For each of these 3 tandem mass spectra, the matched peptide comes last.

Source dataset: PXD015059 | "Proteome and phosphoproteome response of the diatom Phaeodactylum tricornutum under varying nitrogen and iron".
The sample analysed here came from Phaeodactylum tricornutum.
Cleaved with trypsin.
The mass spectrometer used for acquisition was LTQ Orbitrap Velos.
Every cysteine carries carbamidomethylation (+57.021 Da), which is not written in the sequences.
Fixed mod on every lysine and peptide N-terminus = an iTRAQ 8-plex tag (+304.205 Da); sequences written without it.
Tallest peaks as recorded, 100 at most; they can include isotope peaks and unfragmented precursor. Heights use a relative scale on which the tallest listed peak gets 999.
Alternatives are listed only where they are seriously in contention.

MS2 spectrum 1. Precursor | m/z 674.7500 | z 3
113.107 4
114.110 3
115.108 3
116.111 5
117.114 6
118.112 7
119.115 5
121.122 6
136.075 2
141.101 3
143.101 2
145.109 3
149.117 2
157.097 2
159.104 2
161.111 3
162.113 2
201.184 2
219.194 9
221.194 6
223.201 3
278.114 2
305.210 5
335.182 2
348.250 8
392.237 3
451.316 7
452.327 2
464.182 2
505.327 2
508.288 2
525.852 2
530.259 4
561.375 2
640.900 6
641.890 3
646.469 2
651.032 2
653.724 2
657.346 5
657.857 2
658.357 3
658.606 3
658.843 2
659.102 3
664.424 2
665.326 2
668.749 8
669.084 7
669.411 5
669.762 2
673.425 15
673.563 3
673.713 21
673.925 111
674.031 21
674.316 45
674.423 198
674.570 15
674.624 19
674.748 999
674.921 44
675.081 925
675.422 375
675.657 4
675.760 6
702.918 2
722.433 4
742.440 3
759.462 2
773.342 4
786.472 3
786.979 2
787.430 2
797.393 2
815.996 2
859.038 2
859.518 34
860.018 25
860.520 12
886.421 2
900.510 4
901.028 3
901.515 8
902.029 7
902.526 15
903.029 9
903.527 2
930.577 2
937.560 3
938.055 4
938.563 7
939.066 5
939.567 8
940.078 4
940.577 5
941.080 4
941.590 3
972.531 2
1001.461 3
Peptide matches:
* SILKTEYQK 99%
Molecular formula: C71[13C]21H156N21[15N]3O25 | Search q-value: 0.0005
Assigned peaks: 451.316 is y1 +K, 742.440 is y3 +YQ, 972.531 is y5 +TE, 702.918 is y6^2 +K, 759.462 is y7^2 +L, 815.996 is y8^2 +I, 392.237 is b1 +S, 505.327 is b2 +I, 525.852 is b4^2 +LK, 640.900 is b6^2 +TE, 722.433 is b7^2 +Y, 786.472 is b8^2 +Q, 668.749 is prec-H2O^3, 674.748 is prec^3, 136.075 is imm Y, 305.210 is intact tag, 113.107 is tag reporter, 114.110 is tag reporter, 115.108 is tag reporter, 116.111 is tag reporter, 117.114 is tag reporter, 118.112 is tag reporter, 119.115 is tag reporter, 121.122 is tag reporter, 669.084 is prec-H2O^3 isotope, 675.081 is prec^3 isotope, 786.979 is b8^2 isotope

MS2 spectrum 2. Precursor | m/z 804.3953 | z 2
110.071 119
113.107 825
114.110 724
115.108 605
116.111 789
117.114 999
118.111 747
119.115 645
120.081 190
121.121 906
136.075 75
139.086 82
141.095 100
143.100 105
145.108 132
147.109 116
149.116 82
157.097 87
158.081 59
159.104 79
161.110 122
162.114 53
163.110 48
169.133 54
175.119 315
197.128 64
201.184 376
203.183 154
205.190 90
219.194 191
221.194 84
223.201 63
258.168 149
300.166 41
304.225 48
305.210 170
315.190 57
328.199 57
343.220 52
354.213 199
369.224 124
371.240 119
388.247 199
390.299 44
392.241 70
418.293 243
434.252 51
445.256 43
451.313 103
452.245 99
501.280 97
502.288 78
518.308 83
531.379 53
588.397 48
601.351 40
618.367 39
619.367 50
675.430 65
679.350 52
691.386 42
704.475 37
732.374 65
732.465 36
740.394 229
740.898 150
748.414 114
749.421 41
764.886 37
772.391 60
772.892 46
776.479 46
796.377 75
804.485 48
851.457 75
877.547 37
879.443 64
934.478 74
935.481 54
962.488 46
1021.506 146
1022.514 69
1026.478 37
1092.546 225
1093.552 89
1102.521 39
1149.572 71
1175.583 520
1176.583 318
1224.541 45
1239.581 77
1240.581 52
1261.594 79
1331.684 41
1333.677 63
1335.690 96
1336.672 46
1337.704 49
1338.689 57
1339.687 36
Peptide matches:
* M[Oxidation]ASGEFM[Oxidation]FPVR 90%
Molecular formula: C64[13C]7H110N17[15N]O20S2 | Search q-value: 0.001
Assigned peaks: 175.119 is y1 +R, 371.240 is y3 +PV, 518.308 is y4 +F, 452.245 is b1 +M[Oxidation], 796.377 is b5, 354.213 is y3-NH3, 501.280 is y4-NH3, 748.414 is y6-CH4SO, 934.478 is y8-CH4SO, 1021.506 is y9-CH4SO, 1092.546 is y10-CH4SO, 305.210 is intact tag, 113.107 is tag reporter, 114.110 is tag reporter, 115.108 is tag reporter, 116.111 is tag reporter, 117.114 is tag reporter, 118.111 is tag reporter, 119.115 is tag reporter, 121.121 is tag reporter, 749.421 is y6-CH4SO isotope, 935.481 is y8-CH4SO isotope, 1022.514 is y9-CH4SO isotope, 1093.552 is y10-CH4SO isotope

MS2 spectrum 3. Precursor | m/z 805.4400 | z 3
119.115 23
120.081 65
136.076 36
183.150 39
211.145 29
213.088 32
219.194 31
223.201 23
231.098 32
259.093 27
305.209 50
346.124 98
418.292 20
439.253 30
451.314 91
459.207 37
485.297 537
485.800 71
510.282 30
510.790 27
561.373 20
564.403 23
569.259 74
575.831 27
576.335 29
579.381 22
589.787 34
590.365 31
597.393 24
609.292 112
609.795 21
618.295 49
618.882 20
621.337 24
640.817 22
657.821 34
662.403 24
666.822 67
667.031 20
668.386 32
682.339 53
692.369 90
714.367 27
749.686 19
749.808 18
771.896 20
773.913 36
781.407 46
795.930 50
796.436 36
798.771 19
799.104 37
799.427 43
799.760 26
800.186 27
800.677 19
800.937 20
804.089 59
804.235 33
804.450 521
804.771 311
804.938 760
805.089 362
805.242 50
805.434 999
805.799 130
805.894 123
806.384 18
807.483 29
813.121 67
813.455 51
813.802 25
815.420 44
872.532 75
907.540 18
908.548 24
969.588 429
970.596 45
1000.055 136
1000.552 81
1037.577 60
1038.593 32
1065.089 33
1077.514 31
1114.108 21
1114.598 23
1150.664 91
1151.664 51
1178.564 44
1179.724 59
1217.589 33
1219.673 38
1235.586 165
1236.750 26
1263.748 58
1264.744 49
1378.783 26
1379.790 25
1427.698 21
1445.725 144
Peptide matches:
* YTVM[Oxidation]FDTGPLPPIGVALFR 99%
Molecular formula: C107[13C]7H176N25[15N]O29S | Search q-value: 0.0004
Assigned peaks: 662.403 is y6, 872.532 is y8 +PI, 969.588 is y9 +P, 485.297 is y9^2, 1179.724 is y11 +PL, 590.365 is y11^2, 1236.750 is y12 +G, 618.882 is y12^2, 668.386 is b3 +YTV, 815.420 is b4 +M[Oxidation], 1077.514 is b6 +FD, 1178.564 is b7 +T, 1235.586 is b8 +G, 1445.725 is b10 +PL, 1217.589 is b8-H2O, 1427.698 is b10-H2O, 799.427 is prec-H2O^3, 805.434 is prec^3, 183.150 is internal PL-CO, 211.145 is internal PL, 136.076 is imm Y, 305.209 is intact tag, 119.115 is tag reporter, 485.800 is y9^2 isotope, 799.760 is prec-H2O^3 isotope, 970.596 is y9 isotope